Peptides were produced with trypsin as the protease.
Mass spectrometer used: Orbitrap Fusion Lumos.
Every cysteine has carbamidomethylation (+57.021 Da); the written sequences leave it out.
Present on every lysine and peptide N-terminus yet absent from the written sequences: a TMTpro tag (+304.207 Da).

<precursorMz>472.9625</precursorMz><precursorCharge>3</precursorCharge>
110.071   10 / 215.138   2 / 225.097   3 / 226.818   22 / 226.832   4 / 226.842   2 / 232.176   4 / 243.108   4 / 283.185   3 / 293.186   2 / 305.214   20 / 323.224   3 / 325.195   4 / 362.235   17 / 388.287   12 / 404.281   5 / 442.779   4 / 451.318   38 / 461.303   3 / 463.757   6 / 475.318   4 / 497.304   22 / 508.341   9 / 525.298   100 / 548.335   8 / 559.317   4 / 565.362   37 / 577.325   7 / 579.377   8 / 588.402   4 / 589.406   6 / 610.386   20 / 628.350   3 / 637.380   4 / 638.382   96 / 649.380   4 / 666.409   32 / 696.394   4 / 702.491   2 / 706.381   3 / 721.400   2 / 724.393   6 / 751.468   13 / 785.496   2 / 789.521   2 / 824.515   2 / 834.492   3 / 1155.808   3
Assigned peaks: y1 +K at 451.318; y2 +N at 565.362; y2(2+) at 283.185; y3 +T at 666.409; b1 +G at 362.235; b2 +Y at 525.298; b3 +I at 638.382; b4 +I at 751.468; y2-NH3 at 548.335; y3-NH3 at 649.380; y3-NH3(2+) at 325.195; a2 at 497.304; a3 at 610.386; IT internal at 215.138; whole tag at 305.214
Best hit: GYIITNK (very strong, 98%)
Elemental formula: C53[13C]14H111N11[15N]4O17
Calculated mass: 1415.8633 Da
Matched intensity: 72%
Bond coverage: 6 of 6
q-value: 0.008
Measured neutral mass: 1415.866 Da
Order not shown by the fragments: none